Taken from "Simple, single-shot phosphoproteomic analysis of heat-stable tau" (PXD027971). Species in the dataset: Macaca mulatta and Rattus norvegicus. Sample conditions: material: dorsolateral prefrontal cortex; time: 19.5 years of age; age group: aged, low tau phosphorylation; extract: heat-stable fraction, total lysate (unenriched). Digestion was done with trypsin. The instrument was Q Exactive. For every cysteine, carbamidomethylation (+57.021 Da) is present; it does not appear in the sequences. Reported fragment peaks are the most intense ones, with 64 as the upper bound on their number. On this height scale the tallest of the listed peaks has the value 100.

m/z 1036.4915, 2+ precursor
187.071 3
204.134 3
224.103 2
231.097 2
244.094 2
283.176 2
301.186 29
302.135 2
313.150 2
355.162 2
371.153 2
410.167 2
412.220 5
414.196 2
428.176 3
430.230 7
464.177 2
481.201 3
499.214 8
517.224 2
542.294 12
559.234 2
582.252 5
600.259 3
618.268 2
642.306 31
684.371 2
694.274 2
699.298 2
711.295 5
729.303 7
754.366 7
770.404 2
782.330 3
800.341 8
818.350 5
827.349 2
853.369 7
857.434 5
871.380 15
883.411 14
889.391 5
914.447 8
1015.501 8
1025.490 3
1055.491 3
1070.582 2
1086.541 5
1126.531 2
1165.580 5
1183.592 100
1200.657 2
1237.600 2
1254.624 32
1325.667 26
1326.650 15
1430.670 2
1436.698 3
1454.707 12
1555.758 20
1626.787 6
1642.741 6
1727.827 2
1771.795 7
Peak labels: {"204.134": "y2 +GK", "301.186": "y3 +P", "430.230": "y4 +E", "642.306": "y6 +PD", "770.404": "y7 +K", "857.434": "y8 +S", "914.447": "y9 +G", "1015.501": "y10 +T", "1086.541": "y11 +A", "1183.592": "y12 +P", "1254.624": "y13 +A", "1325.667": "y14 +A", "1454.707": "y15 +E", "1555.758": "y16 +T", "1626.787": "y17 +A", "1727.827": "y18 +T", "187.071": "b2 +GE", "244.094": "b3 +G", "517.224": "b6 +TTA", "618.268": "b7 +T", "818.350": "b9 +EA", "889.391": "b10 +A", "1430.670": "b16", "1642.741": "b18 +PD", "1771.795": "b19 +E", "283.176": "y3-H2O", "412.220": "y4-H2O", "1165.580": "y12-H2O", "1237.600": "y13-NH3", "1436.698": "y15-H2O", "428.176": "b5-H2O", "499.214": "b6-H2O", "600.259": "b7-H2O", "729.303": "b8-H2O", "800.341": "b9-H2O", "871.380": "b10-H2O", "231.097": "internal TE", "302.135": "internal ATE", "414.196": "internal PATGS", "542.294": "internal PATGSK"}
Likeliest peptide: GEGTTATEAAPATGSKPDEPGK 99%
Modifications: none
Chemical formula: C85H138N24O36
Theoretical neutral mass: 2070.9706 Da
Backbone bonds with an ion: 18 of 21
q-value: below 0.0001
Protein match: Neuromodulin (EGK_11312, G7MKD0)
Residues: 119-140
Organism: Macaca mulatta
Neutral mass: 2070.968 Da
Residues the ladder does not order: G1-E2, P17-D18, G21-K22